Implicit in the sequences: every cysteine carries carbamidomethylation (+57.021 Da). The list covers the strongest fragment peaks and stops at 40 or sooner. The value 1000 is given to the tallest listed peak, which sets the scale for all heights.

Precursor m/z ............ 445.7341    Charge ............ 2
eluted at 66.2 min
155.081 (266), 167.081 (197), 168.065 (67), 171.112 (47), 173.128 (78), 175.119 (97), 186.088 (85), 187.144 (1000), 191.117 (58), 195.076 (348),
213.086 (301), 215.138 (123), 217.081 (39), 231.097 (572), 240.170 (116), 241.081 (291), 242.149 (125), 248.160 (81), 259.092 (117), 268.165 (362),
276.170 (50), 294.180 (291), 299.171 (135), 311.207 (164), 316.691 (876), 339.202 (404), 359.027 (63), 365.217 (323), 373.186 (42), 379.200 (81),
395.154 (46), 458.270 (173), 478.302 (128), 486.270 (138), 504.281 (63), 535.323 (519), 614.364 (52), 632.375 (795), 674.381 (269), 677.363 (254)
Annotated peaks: 294.180 is y2 +FK; 365.217 is y3 +A; 478.302 is y4 +L; 535.323 is y5 +G; 268.165 is y5^2; 632.375 is y6 +P; 316.691 is y6^2; 259.092 is b2 +EE; 276.170 is y2-H2O; 241.081 is b2-H2O; 395.154 is b4-H2O; 231.097 is a2; 155.081 is internal-PG; 171.112 is internal-GL; 242.149 is internal-GLA; 339.202 is internal-PGLA; 486.270 is internal-PGLAF
Plausible peptides:
1) EEPGLAFK 99%
Modified residues: none; Calculated monoisotopic mass: 889.4545 Da; Precursor mass error: -1.0 ppm; Share of listed intensity explained: 58%; Cleavages seen: 5 of 7; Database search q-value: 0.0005; From protein: Protein HflC (hflC, Q5LTT2); Species: Ruegeria pomeroyi; Neutral mass: 889.454 Da

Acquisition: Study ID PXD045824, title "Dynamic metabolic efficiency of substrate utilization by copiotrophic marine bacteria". Species in the dataset: Alteromonas macleodii and Ruegeria pomeroyi DSS-3. Sample conditions: strain: DSS-3; material: cells; medium: acetate. The protein sample was treated with trypsin for digestion. Run on Orbitrap Fusion.